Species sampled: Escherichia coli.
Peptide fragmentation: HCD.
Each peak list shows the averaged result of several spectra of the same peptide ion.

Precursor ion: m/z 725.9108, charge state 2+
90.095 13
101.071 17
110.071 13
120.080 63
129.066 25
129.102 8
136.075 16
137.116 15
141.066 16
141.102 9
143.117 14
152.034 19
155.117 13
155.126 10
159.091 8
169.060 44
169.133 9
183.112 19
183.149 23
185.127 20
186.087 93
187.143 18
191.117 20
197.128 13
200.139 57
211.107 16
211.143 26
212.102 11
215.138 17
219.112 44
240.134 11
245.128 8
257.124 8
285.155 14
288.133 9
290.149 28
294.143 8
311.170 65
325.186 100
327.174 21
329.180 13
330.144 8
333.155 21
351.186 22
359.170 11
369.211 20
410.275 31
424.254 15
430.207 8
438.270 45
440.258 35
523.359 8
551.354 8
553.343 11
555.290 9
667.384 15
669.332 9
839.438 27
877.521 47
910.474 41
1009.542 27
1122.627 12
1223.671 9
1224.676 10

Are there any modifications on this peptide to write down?
Yes. Present: a heavy SILAC label on K14.

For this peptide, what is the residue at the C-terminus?
Lysine [K].

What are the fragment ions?
imm. Q = 101.07, imm. F = 120.08, y1-18 = 137.12, y1 = 155.13, b2-17 = 169.06, b2 = 186.09, int. FAA = 290.15, int. PLN = 325.19, y3 = 327.17, b3 = 333.16, int. VPLN = 424.25, int. PLNI = 438.27, y4 = 440.26, int. PLNIL = 551.35, y5 = 553.34, y6 = 667.38, y8 = 877.52

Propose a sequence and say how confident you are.
GQFAAVPLNILGDK(+8.01) (99%)

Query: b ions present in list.
b2 and b3.

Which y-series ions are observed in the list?
y1, y3, y4, y5, y6 and y8.

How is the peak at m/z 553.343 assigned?
Peak m/z 553.343 -> y5: the last 5 residues (ILGDK), charge 1+.